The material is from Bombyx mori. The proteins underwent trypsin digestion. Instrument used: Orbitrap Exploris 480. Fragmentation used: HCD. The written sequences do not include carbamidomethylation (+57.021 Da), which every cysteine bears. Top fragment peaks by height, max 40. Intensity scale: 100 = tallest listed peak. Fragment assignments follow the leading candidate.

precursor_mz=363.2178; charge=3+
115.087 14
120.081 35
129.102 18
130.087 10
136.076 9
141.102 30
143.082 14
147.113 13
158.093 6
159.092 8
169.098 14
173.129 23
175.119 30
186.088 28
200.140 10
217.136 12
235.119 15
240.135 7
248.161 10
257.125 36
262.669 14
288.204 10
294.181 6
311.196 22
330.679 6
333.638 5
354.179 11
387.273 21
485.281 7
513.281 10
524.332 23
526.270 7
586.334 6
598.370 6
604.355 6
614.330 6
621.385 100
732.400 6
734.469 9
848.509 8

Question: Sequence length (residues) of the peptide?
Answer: Number of residues: 10.

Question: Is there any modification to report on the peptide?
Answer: Negative.

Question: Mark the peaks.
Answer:
y1	175.119
y2	288.204
y3	387.273
y4	524.332
y4(2+)	262.669
y5	621.385
y5(2+)	311.196
y6	734.469
y7	848.509
b2	169.098
b3	240.135
b4	354.179
y1-NH3	158.093
y5-NH3	604.355
a2	141.102
int. AA-CO	115.087
int. AA	143.082
int. AN	186.088
int. PH	235.119
int. AAN	257.125

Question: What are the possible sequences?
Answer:
  PAANLPHVLR (almost certain)